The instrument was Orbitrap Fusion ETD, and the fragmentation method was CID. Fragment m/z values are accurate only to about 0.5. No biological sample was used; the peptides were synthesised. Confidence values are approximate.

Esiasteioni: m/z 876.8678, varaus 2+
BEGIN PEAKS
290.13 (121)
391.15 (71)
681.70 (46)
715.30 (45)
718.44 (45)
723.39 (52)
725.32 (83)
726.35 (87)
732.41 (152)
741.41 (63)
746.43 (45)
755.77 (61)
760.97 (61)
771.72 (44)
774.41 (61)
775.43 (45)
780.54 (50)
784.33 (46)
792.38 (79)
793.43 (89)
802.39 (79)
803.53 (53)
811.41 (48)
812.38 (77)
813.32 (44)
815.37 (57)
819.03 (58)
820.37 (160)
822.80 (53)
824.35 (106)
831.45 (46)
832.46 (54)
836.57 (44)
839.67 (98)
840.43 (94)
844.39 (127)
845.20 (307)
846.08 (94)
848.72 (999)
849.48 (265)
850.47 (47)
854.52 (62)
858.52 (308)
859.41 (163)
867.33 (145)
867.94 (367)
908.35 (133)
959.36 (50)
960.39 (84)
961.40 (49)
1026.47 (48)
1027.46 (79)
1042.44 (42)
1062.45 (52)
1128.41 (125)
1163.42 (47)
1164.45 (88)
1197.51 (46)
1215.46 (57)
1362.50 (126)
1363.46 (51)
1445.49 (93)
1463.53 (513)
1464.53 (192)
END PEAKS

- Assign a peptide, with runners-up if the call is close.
  TC(+57.02)DHPYAPWSFTPSS
Chance of being right: 99%

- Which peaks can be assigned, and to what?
  1463.53 [b12], 867.94 [p-H2O²⁺], 845.20 [b7], 1464.53 [b12+i], 732.41 [b12²⁺], 908.35 [y8], 1362.50 [b11], 1128.41 [b9], 290.13 [y3], 824.35 [b14²⁺], 846.08 [b7+i], 1445.49 [b12-H2O], 391.15 [y4], 1215.46 [b10], 1363.46 [b11+i], 811.41 [y7], 1197.51 [b10-H2O]

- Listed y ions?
  y3, y4, y7 and y8.

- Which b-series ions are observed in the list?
  b7, b9, b10, b11, b12 and b14.

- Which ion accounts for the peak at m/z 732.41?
  m/z 732.41 represents b12²⁺, namely the first 12 residues (TCDHPYAPWSFT), charge 2+.